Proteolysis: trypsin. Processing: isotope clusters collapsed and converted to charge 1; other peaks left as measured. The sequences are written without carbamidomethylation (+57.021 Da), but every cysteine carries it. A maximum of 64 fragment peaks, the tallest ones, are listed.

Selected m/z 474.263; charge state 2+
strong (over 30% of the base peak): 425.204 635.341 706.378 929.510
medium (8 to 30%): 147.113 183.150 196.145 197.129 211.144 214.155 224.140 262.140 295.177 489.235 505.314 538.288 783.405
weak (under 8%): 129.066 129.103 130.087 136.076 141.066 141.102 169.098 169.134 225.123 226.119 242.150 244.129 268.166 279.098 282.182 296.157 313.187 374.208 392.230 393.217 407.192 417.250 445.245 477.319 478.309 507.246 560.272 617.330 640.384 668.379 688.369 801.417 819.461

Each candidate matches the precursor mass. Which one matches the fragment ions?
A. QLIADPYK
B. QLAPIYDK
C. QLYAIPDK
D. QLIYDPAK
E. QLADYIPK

B, namely QLAPIYDK. Matched b and y ions by option: 5 for A, 10 for B, 6 for C, 5 for D and 7 for E.

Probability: 99%
Peak identities:
147.113 y1 +K
262.140 y2 +D
425.204 y3 +Y
538.288 y4 +I
635.341 y5 +P
706.378 y6 +A
819.461 y7 +L
242.150 b2 +QL
313.187 b3 +A
801.417 b7
129.103 y1-H2O
130.087 y1-NH3
244.129 y2-H2O
407.192 y3-H2O
617.330 y5-H2O
688.369 y6-H2O
224.140 b2-H2O
225.123 b2-NH3
295.177 b3-H2O
392.230 b4-H2O
393.217 b4-NH3
505.314 b5-H2O
668.379 b6-H2O
783.405 b7-H2O
214.155 a2
141.102 internal-AP-CO
169.098 internal-AP
183.150 internal-PI-CO
211.144 internal-PI
279.098 internal-YD
282.182 internal-LAP
374.208 internal-PIY
445.245 internal-APIY
489.235 internal-PIYD
136.076 Y immonium